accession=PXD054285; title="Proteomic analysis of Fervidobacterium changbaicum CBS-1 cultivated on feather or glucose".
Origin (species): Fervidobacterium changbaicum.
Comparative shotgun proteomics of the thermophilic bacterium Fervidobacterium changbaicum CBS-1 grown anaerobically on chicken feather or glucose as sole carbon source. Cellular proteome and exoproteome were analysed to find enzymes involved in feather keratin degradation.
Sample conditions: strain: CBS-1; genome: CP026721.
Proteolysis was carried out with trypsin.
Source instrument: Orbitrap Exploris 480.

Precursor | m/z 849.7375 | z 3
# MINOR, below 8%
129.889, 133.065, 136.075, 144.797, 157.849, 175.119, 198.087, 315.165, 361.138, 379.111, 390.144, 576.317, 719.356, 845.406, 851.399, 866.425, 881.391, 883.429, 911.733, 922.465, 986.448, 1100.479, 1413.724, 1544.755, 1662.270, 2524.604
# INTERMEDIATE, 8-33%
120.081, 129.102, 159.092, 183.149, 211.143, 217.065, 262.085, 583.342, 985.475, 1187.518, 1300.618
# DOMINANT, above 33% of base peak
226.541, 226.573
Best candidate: M(+15.99)NQSNLLWMIISDSHDNISNAK (prob. 0.90)
Modified residues: oxidation on M1 | Elemental formula: C107H171N31O37S2 | Monoisotopic mass: 2546.1894 Da | Intensity explained: 29% | Cleavages seen: 9 of 21 | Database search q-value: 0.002 | Precursor neutral mass: 2546.191 Da | Residues whose order the peaks leave open: M1-N2, S4-L6, L7-W8, S14-K22
Matched peaks: 985.48 -> y9, 1100.48 -> y10, 1187.52 -> y11, 1300.62 -> y12, 1413.72 -> y13, 1544.76 -> y14, 922.47 -> y16²⁺, 262.09 -> b2, 390.14 -> b3, 129.10 -> y1-H2O, 315.17 -> y3-NH3, 198.09 -> b2-CH4SO, 986.45 -> b8-NH3, 159.09 -> immonium W